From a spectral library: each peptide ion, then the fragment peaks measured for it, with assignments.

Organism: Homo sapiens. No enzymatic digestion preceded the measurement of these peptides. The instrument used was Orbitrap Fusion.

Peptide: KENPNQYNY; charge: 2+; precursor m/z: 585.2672
[989.435,389]
[988.448,135] b8
[874.404,117] b7
[857.381,148] b7-NH3
[711.344,396] b6
[694.316,282] b6-NH3
[693.332,47] b6-H2O
[618.253,92]
[600.310,122]
[600.242,83]
[583.285,197] b5
[566.258,92] b5-NH3
[503.225,93] internal PNQY
[485.286,109]
[472.235,265]
[471.231,66]
[441.176,44] y3-H2O
[406.684,46]
[372.189,266] b3
[355.161,158] b3-NH3
[354.177,90] b3-H2O
[340.162,203] internal PNQ
[323.136,109]
[309.155,44]
[302.197,69]
[296.125,102] y2
[284.186,152]
[279.099,165] y2-NH3
[278.114,103] y2-H2O
[262.071,167]
[240.134,98] b2-H2O
[212.103,132] internal NP
[202.108,125]
[184.170,141]
[182.082,182] y1
[173.444,210]
[165.055,163]
[136.076,999] immonium Y
[129.102,133]
[101.070,52] immonium Q
Estimated confidence: 99%

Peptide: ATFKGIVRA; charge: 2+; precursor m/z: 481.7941
[879.800,29]
[879.551,21]
[791.487,31]
[790.495,337] y7
[773.472,24] y7-NH3
[719.459,82]
[663.384,79]
[643.427,504] y6
[626.399,51] y6-NH3
[572.389,57]
[515.330,999] y5
[512.585,19]
[472.790,19] p-H2O++
[458.308,55] y4
[446.274,70] y8++
[444.293,148]
[437.270,34] b8++
[421.612,24]
[395.750,32] y7++
[356.269,21]
[322.216,74] y6++
[316.666,19]
[313.704,31] y6-NH3++
[302.150,24] b3-H2O
[276.170,88] internal FK
[274.155,18]
[239.150,48]
[229.130,24] y2-NH3
[221.129,95]
[197.128,18]
[173.447,35]
[173.438,59]
[173.128,19]
[173.092,42] b2
[145.097,86] a2
[143.118,56]
[129.102,404]
[120.081,285] immonium F
[110.071,48]
[100.075,35]
Estimated confidence: 99%